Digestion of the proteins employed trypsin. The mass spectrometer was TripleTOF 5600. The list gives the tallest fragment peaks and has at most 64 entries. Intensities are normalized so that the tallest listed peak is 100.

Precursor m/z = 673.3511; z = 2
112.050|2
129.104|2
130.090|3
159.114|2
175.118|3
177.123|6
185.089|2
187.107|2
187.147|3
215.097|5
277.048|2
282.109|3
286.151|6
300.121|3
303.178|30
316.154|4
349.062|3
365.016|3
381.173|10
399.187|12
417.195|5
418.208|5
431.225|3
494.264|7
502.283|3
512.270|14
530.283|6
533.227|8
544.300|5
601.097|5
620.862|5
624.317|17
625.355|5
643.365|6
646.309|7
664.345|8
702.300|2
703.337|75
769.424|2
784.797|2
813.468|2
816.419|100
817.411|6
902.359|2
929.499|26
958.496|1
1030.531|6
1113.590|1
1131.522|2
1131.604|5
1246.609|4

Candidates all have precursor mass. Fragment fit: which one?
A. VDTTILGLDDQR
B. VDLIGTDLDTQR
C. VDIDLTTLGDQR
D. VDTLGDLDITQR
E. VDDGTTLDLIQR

A, which is VDTTILGLDDQR. Matched b and y fragment ions: 15 for A, 4 for B, 5 for C, 5 for D and 4 for E.

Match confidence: firm
Identified fragments:
- y7, 816.419
- y6, 703.337
- y2, 303.178
- y8, 929.499
- b5-H2O, 512.270
- b4-H2O, 399.187
- parent-H2O++, 664.345
- y4, 533.227
- y5, 646.309
- b5, 530.283
- b6, 643.365
- y2-NH3, 286.151
- b4, 417.195
- b6-H2O, 625.355
- y3, 418.208
- y10, 1131.604
- b3, 316.154
- y11, 1246.609
- a5, 502.283
- y1, 175.118
- a2, 187.107
- b8, 813.468
- y10-H2O, 1113.590